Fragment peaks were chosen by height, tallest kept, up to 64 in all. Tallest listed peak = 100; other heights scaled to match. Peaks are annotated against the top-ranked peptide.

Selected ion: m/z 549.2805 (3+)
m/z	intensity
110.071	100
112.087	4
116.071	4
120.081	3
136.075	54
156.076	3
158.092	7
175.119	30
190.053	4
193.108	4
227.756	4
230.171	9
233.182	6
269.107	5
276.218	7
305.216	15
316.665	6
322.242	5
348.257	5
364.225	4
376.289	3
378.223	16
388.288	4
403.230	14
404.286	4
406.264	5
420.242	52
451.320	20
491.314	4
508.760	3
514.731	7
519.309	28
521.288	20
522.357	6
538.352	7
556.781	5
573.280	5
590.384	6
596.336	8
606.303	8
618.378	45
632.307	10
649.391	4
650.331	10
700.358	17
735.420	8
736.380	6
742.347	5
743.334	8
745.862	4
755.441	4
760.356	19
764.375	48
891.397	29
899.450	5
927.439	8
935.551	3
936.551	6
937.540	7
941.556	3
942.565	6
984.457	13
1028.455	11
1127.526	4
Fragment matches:
mz,ion
175.119,y1
403.230,y3
632.307,y5
760.356,y6
891.397,y7
1028.455,y8
514.731,y8^2+
1127.526,y9
420.242,b1
519.309,b2
618.378,b3
755.441,b4
378.223,b4^2+
158.092,y1-NH3
742.347,y6-H2O
743.334,y6-NH3
491.314,a2
590.384,a3
269.107,int. HM
110.071,immonium H
112.087,immonium R-NH3
305.216,intact tag
Proposed sequence: (tmtpro)-DVVHMQNDVER (99%)
Calculated monoisotopic mass: 1644.8214 Da | Precursor error: -1.1 ppm | Explained intensity: 54% | Backbone bonds with an ion: 8 of 10 | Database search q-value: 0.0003 | Protein's organism: Homo sapiens | Neutral mass: 1644.820 Da | Residues whose order the peaks leave open: N7-D8, V9-E10

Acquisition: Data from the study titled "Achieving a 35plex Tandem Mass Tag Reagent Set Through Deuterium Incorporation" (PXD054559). Sample organism: Homo sapiens. The sample: material: cells. Digestion was done with trypsin. Fragmentation = HCD.